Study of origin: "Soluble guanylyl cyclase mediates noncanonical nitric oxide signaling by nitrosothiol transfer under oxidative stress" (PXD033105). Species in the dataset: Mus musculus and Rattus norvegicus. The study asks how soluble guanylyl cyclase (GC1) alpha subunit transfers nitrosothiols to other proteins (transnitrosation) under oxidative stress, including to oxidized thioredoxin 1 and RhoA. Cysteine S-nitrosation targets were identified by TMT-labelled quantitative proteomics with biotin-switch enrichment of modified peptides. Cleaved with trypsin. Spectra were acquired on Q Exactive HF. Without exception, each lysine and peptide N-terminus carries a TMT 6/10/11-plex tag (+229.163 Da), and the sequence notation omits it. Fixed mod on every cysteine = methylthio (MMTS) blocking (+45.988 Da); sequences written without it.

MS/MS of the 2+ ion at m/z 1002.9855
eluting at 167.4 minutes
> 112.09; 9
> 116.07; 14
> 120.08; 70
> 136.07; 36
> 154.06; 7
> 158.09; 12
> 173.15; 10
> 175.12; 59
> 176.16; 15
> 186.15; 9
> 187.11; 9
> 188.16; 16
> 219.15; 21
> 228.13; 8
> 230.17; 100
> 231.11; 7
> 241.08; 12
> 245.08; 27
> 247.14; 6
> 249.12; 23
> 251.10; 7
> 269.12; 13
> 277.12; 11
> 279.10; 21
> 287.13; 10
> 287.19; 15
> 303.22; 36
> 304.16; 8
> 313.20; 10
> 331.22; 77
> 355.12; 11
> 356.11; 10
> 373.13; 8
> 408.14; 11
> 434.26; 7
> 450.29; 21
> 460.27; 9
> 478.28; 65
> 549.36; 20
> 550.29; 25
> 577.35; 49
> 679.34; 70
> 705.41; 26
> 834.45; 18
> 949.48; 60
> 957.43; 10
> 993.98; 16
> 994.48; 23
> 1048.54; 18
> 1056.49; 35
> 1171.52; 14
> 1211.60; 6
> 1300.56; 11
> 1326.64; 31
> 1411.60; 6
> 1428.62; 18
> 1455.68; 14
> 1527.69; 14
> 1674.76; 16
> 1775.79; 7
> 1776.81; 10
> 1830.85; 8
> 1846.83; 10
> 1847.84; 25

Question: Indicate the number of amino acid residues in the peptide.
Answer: A total of 14 residues.

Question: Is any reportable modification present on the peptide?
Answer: None.

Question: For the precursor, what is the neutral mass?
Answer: In daltons, 2003.956, from (m/z − 1.00728) × 2.

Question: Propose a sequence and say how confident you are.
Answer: TFVQEDVYDEFVER, confident, 99%

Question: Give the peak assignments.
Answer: 175.12 (y1), 304.16 (y2), 550.29 (y4), 679.34 (y5), 957.43 (y7), 1056.49 (y8), 1171.52 (y9), 1300.56 (y10), 1428.62 (y11), 1527.69 (y12), 1674.76 (y13), 331.22 (b1), 478.28 (b2), 577.35 (b3), 705.41 (b4), 834.45 (b5), 949.48 (b6), 1048.54 (b7), 1211.60 (b8), 1326.64 (b9), 1455.68 (b10), 1830.85 (b13), 158.09 (y1-NH3), 287.13 (y2-NH3), 1411.60 (y11-NH3), 460.27 (b2-H2O), 303.22 (a1), 450.29 (a2), 549.36 (a3), 993.98 (parent-H2O^2+), 994.48 (parent-NH3^2+), 219.15 (int(FV-CO)), 228.13 (int(VQ)), 245.08 (int(ED)), 247.14 (int(FV)), 249.12 (int(EF-CO)), 251.10 (int(YD-CO)), 277.12 (int(EF)), 279.10 (int(YD)), 355.12 (int(QED-H2O)), 373.13 (int(QED)), 408.14 (int(YDE)), 112.09 (R-NH3 immonium), 120.08 (F immonium), 136.07 (Y immonium), 230.17 (intact tag)

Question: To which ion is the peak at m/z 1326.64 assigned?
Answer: For m/z 1326.64, the assignment is b9: the first 9 residues (TFVQEDVYD), charge 1+.

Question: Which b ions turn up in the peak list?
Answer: b1, b2, b3, b4, b5, b6, b7, b8, b9, b10 and b13.